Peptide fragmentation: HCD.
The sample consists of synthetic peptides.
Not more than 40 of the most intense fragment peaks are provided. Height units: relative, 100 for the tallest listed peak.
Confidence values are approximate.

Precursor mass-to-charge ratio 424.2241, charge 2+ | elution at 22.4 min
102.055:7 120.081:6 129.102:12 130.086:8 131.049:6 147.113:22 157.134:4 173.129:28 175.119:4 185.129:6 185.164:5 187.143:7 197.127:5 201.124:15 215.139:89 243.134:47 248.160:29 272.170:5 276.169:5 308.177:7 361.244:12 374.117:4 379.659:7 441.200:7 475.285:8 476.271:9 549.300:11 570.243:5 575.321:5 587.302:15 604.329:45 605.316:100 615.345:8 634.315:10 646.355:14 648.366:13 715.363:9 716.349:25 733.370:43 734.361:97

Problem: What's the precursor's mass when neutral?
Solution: With 1.00728 as the proton mass, (m/z − 1.00728) × 2 = 846.434 Da.

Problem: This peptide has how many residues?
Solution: Length: 7 residues.

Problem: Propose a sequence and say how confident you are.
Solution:
  LEEDLTK 0.99

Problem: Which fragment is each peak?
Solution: 147.113 (y1) | 248.160 (y2) | 361.244 (y3) | 476.271 (y4) | 605.316 (y5) | 734.361 (y6) | 243.134 (b2) | 129.102 (y1-18) | 130.086 (y1-17) | 587.302 (y5-18) | 716.349 (y6-18) | 215.139 (a2) | 374.117 (int. EED) | 102.055 (E immonium)

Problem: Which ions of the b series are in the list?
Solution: b2.

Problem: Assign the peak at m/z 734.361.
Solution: Identity of m/z 734.361: y6 - the last 6 residues (EEDLTK), charge 1+.

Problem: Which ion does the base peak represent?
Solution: Peak at m/z 605.316, assigned y5: the last 5 residues (EDLTK), charge 1+.

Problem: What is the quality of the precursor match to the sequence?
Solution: The theoretical value, m/z 424.2240, yields a relative error of +0.2 ppm.